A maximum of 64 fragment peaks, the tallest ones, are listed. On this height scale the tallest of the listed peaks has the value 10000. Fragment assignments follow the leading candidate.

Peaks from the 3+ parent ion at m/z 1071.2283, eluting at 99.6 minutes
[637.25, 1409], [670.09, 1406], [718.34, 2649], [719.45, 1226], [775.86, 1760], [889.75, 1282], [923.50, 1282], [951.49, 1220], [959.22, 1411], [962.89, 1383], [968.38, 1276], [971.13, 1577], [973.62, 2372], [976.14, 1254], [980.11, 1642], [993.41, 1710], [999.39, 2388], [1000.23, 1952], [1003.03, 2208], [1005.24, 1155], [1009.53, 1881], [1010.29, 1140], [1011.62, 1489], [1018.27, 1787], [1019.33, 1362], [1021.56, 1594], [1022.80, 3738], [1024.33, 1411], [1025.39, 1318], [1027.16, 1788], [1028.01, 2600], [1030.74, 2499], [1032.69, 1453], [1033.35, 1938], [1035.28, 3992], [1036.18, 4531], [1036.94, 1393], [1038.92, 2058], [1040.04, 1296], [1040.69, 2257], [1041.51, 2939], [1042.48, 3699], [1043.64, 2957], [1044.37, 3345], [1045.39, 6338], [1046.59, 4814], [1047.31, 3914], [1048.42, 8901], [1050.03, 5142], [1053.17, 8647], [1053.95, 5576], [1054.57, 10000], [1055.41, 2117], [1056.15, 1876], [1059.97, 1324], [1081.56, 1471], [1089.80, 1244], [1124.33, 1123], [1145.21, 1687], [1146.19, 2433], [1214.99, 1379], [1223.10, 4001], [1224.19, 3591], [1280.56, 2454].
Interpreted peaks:
y(21)^2: 1145.21
y(23)^2: 1223.10
b(10): 923.50
b(7)-NH3: 637.25
b(15)^2 or y(13)^2: 718.34
Interpretation: N[+0.9840]GGPVDIIGVLDNGLLIDPHDQQSIADALLK
ID confidence: long shot
Not ruled out: none

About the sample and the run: Proteins were digested with trypsin. Fragmentation was carried out by CID. Expect fragment mass errors of up to 0.5 m/z.